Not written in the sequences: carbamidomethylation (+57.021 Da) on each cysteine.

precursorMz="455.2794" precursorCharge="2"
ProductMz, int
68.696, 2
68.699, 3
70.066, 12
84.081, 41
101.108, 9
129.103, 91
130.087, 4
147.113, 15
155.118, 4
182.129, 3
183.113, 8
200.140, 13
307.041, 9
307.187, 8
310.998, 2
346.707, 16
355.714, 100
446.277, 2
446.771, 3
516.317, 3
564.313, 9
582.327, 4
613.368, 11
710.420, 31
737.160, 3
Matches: {"KAPPGPSKK": "99%"}
Elemental formula: C41H72N12O11
Precursor error: -0.1 ppm
Explained intensity: 93%
Protein: Zinc finger CCCH domain-containing protein 15 homolog (CG8635, Q7JWR9)
Residues: 5-13
Taxon: Drosophila melanogaster
Neutral mass: 908.544 Da
Identified fragments: 147.11 y1; 516.32 y5; 613.37 y6; 307.19 y6^2; 710.42 y7; 355.71 y7^2; 200.14 b2; 129.10 y1-H2O; 130.09 y1-NH3; 346.71 y7-H2O^2; 182.13 b2-H2O; 183.11 b2-NH3; 101.11 a1; 446.28 parent-H2O^2; 446.77 parent-NH3^2; 564.31 internal PPGPSK; 70.07 imm P; 84.08 imm K-NH3

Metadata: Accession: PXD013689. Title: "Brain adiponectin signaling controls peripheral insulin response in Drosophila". The sample was prepared from Drosophila melanogaster. Sample conditions: material: whole larvae lysate; extract: anti-Myc immunoprecipitation. Proteins were digested with trypsin. Recorded on Q Exactive.